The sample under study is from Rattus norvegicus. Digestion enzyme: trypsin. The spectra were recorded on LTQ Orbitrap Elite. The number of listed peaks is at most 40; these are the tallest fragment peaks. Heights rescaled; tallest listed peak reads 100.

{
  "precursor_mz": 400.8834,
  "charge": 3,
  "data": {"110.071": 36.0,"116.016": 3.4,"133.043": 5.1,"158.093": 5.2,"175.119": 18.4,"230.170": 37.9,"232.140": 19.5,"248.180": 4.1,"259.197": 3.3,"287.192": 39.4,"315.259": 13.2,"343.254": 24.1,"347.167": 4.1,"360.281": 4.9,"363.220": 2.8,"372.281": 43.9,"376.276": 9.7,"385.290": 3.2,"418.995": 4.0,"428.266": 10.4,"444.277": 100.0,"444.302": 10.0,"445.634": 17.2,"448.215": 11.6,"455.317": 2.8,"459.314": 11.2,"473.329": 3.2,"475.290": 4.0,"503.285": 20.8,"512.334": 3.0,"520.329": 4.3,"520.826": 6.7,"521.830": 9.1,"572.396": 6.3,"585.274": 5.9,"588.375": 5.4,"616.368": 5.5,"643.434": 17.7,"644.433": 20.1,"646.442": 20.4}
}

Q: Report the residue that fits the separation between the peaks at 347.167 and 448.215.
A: Between the peaks lies a gap of 101.048, matching threonine (T), for which the residue mass is 101.048.

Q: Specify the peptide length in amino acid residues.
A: 8 residues long.

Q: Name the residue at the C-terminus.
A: Arginine (R)

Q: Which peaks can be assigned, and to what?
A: H immonium (110.07), C(cam) immonium (133.04), y1-NH3 (158.09), y1 (175.12), tag ion (230.17), y2 (232.14), a1 (315.26), b1 (343.25), y3 (347.17), y4 (448.22), a2 (475.29), b2 (503.29), y5 (585.27), a3 (588.38), b3 (616.37)

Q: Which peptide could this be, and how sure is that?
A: [+229.1629]-IC[+57.0215]IHTN[+0.9840]GR [0.99]

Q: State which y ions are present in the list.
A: y1, y2, y3, y4 and y5.

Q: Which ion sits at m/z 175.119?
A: You are looking at y1 at m/z 175.119, which corresponds to the last residue (R), charge 1+.

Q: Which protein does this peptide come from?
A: Cathepsin B (Ctsb, P00787), residues 121 to 128; it is shared, with other genes numbering 1.